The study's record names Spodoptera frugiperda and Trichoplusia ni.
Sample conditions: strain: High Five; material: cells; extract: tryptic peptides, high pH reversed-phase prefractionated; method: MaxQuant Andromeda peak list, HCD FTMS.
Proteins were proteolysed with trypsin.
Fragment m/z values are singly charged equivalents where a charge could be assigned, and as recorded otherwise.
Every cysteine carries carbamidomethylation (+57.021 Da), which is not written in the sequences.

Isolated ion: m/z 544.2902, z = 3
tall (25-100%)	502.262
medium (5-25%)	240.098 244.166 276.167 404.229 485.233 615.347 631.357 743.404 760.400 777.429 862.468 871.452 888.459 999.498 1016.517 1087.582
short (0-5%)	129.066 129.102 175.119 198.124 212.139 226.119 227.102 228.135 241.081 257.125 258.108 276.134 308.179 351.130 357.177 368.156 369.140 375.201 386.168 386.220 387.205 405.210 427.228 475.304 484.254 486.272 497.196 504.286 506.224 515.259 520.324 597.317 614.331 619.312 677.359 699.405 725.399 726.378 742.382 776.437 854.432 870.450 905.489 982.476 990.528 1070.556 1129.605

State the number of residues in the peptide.
The peptide is 13 residues long.

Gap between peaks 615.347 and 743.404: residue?
Between the peaks lies a gap of 128.057, matching glutamine (Q), for which the residue mass is 128.059.

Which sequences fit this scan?
KFQVQEQQLPETR 99%

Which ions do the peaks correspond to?
175.12 (y1), 227.10 (int. PE), 228.14 (int. QV), 240.10 (int. QE-H2O), 257.13 (int. QQ), 258.11 (int. QE), 276.13 (int. FQ), 308.18 (y5(2+)), 357.18 (int. VQE), 368.16 (int. QEQ-H2O), 375.20 (int. FQV), 386.17 (int. QEQ), 386.22 (b3-H2O), 387.21 (b3-NH3), 404.23 (b3), 405.21 (y3), 427.23 (y7-H2O(2+)), 484.25 (y4-H2O), 485.23 (y4-NH3), 486.27 (b4-NH3), 502.26 (y4), 615.35 (y5), 631.36 (b5), 725.40 (y6-H2O), 726.38 (y6-NH3), 742.38 (b6-H2O), 743.40 (y6), 760.40 (b6), 854.43 (y7-NH3), 870.45 (b7-H2O), 888.46 (b7), 999.50 (b8-NH3), 1016.52 (b8), 1129.61 (b9)

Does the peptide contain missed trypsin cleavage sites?
1, C-terminal to K1.

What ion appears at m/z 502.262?
m/z 502.262 = y4; the last 4 residues (PETR), charge 1+.